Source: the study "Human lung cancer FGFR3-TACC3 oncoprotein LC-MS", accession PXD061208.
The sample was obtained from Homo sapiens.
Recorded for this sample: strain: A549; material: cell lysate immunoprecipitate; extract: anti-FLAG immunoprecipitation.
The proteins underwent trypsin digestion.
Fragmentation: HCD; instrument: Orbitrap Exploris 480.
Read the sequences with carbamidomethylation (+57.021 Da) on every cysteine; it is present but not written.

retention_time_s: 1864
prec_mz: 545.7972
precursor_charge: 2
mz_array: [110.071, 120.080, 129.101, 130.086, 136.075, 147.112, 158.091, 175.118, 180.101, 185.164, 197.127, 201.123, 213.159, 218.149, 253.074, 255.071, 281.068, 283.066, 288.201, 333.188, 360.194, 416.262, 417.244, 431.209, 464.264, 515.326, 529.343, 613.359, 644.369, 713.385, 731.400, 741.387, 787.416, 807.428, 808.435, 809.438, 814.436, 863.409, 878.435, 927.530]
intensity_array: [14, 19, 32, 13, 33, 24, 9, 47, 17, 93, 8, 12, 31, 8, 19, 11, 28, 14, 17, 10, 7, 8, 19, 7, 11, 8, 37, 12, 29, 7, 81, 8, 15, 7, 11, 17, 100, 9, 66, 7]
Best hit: VIM[Oxidation]SDLQIR
P(correct): 99%
Mods: oxidation on M3
Formula: C46H83N13O15S
Calculated mass: 1089.5852 Da
Bonds covered: 7 of 8
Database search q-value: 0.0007
Source protein: Bromodomain adjacent to zinc finger domain protein 2A (BAZ2A, Q9UIF9)
Protein positions: 1528-1536
Taxon: Homo sapiens
Fragment assignments:
m/z 175.118: y1 +R
m/z 288.201: y2 +I
m/z 416.262: y3 +Q
m/z 529.343: y4 +L
m/z 644.369: y5 +D
m/z 731.400: y6 +S
m/z 878.435: y7 +M[Oxidation]
m/z 213.159: b2 +VI
m/z 360.194: b3 +M[Oxidation]
m/z 158.091: y1-NH3
m/z 713.385: y6-H2O
m/z 814.436: y7-CH4SO
m/z 431.209: y7-NH3++
m/z 185.164: a2